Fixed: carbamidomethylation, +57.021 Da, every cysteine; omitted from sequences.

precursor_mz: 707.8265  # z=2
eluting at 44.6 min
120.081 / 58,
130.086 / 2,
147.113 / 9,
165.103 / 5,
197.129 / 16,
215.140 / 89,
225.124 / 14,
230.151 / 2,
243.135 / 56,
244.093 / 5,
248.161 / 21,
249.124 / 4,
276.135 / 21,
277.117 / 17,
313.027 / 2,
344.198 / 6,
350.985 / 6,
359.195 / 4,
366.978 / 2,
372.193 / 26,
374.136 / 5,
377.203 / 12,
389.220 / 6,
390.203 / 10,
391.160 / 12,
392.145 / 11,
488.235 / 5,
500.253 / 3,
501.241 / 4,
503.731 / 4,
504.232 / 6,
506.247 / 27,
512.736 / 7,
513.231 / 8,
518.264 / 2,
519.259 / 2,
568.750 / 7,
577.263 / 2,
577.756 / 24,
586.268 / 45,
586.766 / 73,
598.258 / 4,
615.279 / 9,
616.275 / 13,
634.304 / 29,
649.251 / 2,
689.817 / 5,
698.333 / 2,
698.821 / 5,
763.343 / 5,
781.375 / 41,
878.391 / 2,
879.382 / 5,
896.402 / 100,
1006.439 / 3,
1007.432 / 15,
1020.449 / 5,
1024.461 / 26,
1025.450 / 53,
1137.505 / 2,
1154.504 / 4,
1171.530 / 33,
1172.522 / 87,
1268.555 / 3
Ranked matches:
1. EIFQDFQEETK selected as M+1 [0.90]
Modifications: none
Elemental formula: C63H92N14O23
Calculated monoisotopic mass: 1412.6460 Da
Matched intensity: 75%
Cleavages seen: 9 of 10
Species: Homo sapiens
Measured neutral mass: 1413.638 Da (M+1 peak)
Labelled peaks:
| m/z | ion |
|---|---|
| 896.402 | y7+ |
| 215.140 | a2+ |
| 586.766 | y9++ isotope |
| 120.081 | immonium F |
| 243.135 | b2+ |
| 586.268 | y9++ |
| 781.375 | y6+ |
| 1171.530 | y9+ |
| 634.304 | y5+ |
| 506.247 | y4+ |
| 1024.461 | y8+ |
| 372.193 | b3-H2O+ |
| 577.756 | y9-NH3++ |
| 248.161 | y2+ |
| 276.135 | internal-FQ |
| 1007.432 | y8-NH3+ |
| 225.124 | b2-H2O+ |
| 391.160 | internal-FQD |
| 377.203 | y3+ |
| 390.203 | b3+ |
| 147.113 | y1+ |
| 615.279 | b5-H2O+ |
| 512.736 | y8++ |
| 504.232 | y8-H2O++ isotope |
| 389.220 | internal-IFQ |
| 698.821 | precursor-NH3++ |
| 879.382 | y7-NH3+ |
| 244.093 | internal-QD |
| 488.235 | y4-H2O+ |
| 359.195 | y3-H2O+ |
| 501.241 | b4-NH3+ |
| 1154.504 | y9-NH3+ |
| 503.731 | y8-H2O++ |
| 500.253 | b4-H2O+ |
| 130.086 | y1-NH3+ |
| 878.391 | y7-H2O+ |
| 230.151 | y2-H2O+ |
| 698.333 | precursor-H2O++ |
| 577.263 | y9-H2O++ |
| 518.264 | b4+ |

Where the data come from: Material from Homo sapiens was analysed. Cleaved with trypsin. Fragmentation was carried out by HCD.